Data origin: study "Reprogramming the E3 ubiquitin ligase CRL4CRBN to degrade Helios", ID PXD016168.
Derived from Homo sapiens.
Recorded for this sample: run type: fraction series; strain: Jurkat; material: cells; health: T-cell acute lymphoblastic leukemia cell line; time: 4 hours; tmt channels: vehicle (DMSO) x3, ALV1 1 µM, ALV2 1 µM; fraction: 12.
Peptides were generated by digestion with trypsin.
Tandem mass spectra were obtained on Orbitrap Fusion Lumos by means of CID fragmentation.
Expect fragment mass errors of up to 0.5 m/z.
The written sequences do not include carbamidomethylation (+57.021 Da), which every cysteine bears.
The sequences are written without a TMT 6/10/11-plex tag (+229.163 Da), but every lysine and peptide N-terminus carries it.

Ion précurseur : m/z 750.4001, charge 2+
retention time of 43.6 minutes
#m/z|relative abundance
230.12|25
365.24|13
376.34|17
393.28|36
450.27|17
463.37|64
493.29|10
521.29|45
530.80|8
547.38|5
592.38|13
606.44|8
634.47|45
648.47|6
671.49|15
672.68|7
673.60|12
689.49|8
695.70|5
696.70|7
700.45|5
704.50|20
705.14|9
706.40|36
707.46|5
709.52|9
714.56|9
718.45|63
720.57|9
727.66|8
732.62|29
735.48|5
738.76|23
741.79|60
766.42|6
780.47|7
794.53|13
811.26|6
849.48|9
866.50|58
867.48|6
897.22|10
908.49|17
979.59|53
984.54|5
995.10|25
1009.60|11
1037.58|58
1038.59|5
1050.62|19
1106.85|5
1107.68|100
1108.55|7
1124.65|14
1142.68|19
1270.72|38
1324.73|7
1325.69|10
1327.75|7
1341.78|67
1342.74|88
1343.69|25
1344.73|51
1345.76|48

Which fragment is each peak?
365.24 is a1; 376.34 is y1; 393.28 is b1; 450.27 is b2; 463.37 is y2; 493.29 is a3; 521.29 is b3; 592.38 is y3; 606.44 is a4; 634.47 is b4; 689.49 is y4-NH3; 706.40 is y4; 707.46 is y4 isotope; 741.79 is p-H2O^2; 766.42 is a5; 794.53 is b5; 849.48 is y5-NH3; 866.50 is y5; 867.48 is y5 isotope; 908.49 is b6; 979.59 is y6; 1009.60 is a7; 1037.58 is b7; 1038.59 is b7 isotope; 1050.62 is y7; 1107.68 is y8; 1108.55 is y8 isotope; 1124.65 is b8

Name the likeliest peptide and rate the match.
YGALCNESK (high)